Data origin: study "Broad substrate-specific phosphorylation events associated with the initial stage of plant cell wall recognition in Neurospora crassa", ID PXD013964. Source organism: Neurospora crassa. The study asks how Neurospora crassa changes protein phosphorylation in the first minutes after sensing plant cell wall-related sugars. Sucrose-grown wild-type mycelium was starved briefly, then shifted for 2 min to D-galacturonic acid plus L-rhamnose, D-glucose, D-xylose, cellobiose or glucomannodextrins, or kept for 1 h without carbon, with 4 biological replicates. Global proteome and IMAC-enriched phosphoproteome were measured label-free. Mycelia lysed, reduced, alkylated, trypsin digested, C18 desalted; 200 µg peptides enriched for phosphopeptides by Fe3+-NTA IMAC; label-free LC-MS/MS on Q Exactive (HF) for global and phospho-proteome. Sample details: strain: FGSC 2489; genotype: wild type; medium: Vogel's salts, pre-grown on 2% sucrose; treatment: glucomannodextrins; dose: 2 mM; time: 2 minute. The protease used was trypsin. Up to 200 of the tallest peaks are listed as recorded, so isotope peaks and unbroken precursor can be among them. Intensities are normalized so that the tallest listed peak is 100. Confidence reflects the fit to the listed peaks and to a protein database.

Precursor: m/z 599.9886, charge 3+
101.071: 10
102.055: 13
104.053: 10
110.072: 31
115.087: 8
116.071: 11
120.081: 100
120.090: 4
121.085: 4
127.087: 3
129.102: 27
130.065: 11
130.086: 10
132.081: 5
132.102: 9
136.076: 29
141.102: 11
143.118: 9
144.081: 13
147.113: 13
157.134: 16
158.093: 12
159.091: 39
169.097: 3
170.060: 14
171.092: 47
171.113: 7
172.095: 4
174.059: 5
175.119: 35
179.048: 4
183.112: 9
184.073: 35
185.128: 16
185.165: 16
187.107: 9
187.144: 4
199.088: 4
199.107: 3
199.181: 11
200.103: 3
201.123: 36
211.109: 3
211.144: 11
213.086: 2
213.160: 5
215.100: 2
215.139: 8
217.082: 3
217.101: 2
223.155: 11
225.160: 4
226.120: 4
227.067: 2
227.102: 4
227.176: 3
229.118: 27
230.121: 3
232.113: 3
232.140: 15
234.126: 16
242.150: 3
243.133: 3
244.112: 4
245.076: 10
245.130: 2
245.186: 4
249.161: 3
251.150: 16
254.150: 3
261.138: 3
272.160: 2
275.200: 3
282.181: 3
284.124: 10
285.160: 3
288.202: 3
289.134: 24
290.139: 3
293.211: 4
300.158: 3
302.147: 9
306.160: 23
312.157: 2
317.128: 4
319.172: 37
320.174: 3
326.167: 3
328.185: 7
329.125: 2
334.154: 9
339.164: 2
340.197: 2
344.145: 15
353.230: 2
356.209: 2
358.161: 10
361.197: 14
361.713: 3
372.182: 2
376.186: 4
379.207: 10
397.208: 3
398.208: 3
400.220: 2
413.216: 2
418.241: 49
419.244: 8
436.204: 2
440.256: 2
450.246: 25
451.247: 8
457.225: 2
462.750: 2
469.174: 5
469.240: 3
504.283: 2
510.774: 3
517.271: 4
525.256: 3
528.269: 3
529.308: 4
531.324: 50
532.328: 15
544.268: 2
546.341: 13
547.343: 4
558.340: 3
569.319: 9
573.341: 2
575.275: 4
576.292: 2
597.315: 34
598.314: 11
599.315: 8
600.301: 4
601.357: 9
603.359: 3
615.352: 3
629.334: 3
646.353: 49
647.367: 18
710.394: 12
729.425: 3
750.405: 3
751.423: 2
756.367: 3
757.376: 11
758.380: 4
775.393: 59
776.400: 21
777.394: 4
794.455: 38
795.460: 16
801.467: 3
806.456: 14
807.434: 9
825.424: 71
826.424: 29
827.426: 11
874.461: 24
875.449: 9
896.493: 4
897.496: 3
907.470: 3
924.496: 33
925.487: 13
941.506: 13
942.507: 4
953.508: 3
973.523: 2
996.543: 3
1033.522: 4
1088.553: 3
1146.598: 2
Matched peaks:
101.071	imm. Q
102.055	imm. E
110.072	imm. H
120.081	imm. F
121.085	imm. F iso1
158.093	y(1)-NH3
169.097	internal VS-H2O
175.119	y(1)
185.165	internal IV-CO
187.107	internal VS
200.103	internal QA
201.123	internal LD-CO
213.160	internal IV
217.082	internal ED-CO
223.155	a(2)
227.067	internal ED-H2O
229.118	internal LD
230.121	internal LD iso1
232.140	y(2)
242.150	internal LQ
245.076	internal ED
251.150	b(2)
302.147	y(3)-NH3
319.172	y(3)
320.174	y(3) iso1
328.185	internal LDV
344.145	internal VED
358.161	internal EDI
361.197	b(3)-H2O
376.186	internal FLD
379.207	b(3)
413.216	b(7)++
418.241	y(4)
419.244	y(4) iso1
450.246	b(4)
451.247	b(4) iso1
457.225	internal VEDI
462.750	b(8)++
531.324	y(5)
532.328	y(5) iso1
569.319	a(5)
597.315	b(5)
598.314	b(5) iso1
599.315	b(5) iso2
646.353	y(6)
710.394	b(6)
757.376	y(7)-H2O
758.380	y(7)-H2O iso1
775.393	y(7)
776.400	y(7) iso1
825.424	b(7)
826.424	b(7) iso1
827.426	b(7) iso2
874.461	y(8)
896.493	a(8)
897.496	a(8) iso1
907.470	b(8)-NH3
924.496	b(8)
973.523	y(9)
1088.553	y(10)
Best hit: HLQAFLDVVEDIVSGR
Confidence in the match: secure
Not ruled out: none
Chemical formula: C80H128N22O25
Calculated monoisotopic mass: 1796.9421 Da
Mass error: +1.0 ppm
Backbone bonds with an ion: 14 of 15
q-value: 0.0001
Protein: Uncharacterized protein (NCU02002, Q7SFM9)
Position in protein: 1018-1033
Measured neutral mass: 1796.944 Da